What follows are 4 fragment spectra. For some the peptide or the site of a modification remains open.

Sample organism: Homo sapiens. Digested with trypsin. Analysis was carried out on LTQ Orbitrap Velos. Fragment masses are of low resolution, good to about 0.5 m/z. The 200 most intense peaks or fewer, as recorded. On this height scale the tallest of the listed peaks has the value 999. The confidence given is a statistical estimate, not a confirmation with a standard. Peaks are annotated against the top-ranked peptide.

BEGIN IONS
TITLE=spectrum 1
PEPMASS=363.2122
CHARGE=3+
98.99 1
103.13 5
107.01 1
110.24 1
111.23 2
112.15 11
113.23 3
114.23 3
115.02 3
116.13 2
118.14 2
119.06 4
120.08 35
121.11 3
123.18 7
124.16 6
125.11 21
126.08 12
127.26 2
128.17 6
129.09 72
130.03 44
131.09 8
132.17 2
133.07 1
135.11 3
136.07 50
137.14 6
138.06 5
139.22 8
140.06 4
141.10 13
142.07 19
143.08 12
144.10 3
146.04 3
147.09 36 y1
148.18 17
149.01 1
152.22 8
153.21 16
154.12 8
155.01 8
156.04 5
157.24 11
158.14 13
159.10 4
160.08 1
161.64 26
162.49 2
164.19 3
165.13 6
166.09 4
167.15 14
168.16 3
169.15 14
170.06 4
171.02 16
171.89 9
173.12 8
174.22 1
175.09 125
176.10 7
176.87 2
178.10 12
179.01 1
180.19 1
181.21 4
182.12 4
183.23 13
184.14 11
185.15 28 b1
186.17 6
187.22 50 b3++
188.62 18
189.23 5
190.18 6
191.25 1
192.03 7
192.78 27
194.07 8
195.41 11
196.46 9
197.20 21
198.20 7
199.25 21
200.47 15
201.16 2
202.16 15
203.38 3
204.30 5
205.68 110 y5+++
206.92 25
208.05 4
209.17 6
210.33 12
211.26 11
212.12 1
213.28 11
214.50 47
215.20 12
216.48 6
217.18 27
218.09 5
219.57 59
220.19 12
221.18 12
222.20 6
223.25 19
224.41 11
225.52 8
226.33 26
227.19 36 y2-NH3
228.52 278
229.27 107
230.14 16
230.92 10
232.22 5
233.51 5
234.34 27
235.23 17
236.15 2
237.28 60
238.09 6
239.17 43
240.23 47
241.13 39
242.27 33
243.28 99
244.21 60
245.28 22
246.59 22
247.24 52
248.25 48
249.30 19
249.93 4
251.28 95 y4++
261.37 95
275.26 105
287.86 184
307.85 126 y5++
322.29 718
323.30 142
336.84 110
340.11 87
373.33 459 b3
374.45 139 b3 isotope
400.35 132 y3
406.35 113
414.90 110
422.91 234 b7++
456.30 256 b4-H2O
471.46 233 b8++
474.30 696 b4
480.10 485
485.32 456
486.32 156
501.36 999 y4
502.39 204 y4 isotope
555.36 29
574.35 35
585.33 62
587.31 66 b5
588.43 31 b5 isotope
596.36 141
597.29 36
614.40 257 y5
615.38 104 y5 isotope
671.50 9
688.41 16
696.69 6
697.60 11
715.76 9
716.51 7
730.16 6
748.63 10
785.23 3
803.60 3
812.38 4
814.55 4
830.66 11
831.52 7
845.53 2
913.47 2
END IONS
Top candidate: [Formyl]-RTSTLTRPK
P(correct): 60%
Close rivals: RTS[Formyl]TLTRPK - 25%
Protein: SH3 and PX domain-containing protein 2A (SH3PXD2A, Q5TCZ1)
Location: 513-521
Taxon: Homo sapiens

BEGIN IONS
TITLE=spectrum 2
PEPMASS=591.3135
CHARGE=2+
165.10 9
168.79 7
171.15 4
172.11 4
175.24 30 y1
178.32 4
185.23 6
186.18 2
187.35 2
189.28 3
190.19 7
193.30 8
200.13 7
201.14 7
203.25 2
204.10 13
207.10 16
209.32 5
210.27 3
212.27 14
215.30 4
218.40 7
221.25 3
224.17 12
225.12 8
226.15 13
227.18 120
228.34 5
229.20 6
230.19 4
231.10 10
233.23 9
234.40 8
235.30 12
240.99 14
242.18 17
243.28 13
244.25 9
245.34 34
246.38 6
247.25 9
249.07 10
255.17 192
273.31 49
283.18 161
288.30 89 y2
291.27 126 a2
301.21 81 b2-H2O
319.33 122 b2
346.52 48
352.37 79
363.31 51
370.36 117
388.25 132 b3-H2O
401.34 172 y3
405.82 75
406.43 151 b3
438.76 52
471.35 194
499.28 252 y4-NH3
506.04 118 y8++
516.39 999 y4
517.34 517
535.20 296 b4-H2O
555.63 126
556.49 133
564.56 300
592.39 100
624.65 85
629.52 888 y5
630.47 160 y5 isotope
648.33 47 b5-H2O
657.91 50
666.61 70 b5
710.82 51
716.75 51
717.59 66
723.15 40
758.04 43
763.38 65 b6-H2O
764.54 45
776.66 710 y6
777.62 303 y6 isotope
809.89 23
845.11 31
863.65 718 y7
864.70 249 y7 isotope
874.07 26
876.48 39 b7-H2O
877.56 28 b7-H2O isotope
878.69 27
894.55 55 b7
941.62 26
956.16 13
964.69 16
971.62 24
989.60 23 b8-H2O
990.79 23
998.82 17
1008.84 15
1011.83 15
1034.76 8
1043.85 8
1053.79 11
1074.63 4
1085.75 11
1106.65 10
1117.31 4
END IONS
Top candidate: [Acetyl]-EFSFLDILR
P(correct): 80%
Close rivals: other - 20%

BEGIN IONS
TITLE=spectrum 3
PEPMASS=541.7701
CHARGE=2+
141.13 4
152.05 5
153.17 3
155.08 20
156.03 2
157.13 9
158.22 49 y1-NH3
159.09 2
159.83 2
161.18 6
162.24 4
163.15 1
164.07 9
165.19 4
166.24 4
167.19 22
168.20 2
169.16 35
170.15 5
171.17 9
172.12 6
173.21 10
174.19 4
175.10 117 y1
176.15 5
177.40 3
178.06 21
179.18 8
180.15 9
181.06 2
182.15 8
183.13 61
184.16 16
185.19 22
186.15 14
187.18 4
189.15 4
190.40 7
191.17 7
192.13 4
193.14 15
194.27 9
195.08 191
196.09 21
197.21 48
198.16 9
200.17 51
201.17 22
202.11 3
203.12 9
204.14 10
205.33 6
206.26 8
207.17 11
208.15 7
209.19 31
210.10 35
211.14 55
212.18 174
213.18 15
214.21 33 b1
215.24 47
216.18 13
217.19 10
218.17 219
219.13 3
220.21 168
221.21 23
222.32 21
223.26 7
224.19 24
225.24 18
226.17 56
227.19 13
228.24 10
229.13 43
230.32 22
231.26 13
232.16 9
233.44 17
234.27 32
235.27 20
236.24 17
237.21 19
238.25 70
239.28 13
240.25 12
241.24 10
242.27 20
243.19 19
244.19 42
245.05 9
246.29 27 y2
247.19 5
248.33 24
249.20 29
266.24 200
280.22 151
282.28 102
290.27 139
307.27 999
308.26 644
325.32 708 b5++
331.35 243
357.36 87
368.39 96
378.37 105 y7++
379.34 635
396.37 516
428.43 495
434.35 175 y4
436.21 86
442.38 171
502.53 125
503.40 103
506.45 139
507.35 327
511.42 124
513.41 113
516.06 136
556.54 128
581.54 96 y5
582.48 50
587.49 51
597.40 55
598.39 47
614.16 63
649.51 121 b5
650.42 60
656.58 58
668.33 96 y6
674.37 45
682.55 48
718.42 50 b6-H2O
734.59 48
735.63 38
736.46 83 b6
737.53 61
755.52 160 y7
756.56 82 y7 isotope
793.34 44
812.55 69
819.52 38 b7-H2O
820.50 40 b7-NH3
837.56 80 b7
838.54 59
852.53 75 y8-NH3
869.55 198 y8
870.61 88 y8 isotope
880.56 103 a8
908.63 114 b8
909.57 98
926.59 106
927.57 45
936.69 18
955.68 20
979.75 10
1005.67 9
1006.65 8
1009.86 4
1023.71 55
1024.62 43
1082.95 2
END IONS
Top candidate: [Carbamidomethyl]-RNSSFSTAR
P(correct): 80%
Close rivals: other - 20%

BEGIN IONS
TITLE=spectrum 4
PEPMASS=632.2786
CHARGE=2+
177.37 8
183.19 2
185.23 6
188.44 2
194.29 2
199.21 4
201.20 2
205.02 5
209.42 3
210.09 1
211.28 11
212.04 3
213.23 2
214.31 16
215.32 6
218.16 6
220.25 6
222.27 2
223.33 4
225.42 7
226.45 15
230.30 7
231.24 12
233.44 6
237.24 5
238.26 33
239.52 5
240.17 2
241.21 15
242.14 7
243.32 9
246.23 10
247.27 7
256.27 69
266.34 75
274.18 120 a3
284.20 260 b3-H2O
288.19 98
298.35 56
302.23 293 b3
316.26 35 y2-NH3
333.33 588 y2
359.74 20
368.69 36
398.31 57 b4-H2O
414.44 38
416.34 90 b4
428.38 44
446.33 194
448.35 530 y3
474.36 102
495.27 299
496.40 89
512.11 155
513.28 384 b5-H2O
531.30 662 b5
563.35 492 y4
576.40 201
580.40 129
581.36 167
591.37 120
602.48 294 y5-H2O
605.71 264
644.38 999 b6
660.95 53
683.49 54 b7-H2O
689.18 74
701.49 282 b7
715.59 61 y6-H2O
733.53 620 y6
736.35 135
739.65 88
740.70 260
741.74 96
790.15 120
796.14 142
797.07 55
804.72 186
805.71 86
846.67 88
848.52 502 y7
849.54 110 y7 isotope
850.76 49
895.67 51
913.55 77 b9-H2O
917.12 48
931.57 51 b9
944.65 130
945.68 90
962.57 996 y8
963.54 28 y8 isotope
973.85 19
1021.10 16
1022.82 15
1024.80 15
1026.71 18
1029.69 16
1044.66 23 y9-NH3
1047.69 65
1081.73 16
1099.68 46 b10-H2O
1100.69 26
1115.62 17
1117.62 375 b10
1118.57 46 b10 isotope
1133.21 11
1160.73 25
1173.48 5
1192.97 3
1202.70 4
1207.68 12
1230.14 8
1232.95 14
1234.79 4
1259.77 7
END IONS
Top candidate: [Formyl]-SSVNDIGDDWK
P(correct): 85%
Close rivals: other - 15%
Modified residues: formylation on the N-terminus
Mass error: +0.9 ppm
Protein: Avidin (AVD, P02701)
Location: 125-135
Taxon: Gallus gallus